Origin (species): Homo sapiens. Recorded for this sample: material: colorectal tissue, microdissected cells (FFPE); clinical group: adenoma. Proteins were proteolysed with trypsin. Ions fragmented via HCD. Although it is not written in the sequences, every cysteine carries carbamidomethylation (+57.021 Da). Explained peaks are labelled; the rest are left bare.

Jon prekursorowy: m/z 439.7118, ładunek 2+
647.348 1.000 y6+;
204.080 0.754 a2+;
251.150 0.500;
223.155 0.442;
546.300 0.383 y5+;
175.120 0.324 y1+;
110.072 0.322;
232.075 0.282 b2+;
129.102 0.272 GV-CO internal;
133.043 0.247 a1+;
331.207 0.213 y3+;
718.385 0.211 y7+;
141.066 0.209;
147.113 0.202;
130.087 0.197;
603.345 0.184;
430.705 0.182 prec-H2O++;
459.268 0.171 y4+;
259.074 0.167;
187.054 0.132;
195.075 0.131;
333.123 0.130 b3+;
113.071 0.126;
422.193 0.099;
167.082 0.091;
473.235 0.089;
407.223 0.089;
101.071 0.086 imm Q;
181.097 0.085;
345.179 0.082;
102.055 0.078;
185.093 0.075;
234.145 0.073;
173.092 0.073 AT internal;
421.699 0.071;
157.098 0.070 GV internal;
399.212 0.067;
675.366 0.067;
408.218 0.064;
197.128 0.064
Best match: CATSQGVR
Posterior probability: 99%
Modifications: only the fixed ones
Calculated monoisotopic mass: 877.4076 Da
Mass error: +1.6 ppm
Backbone bonds with an ion: 6 of 7
Protein match: Methenyltetrahydrofolate synthase domain-containing protein (MTHFSD, Q2M296)
Location: 113-120
Neutral mass: 877.409 Da
Residues the ladder does not order: G6-V7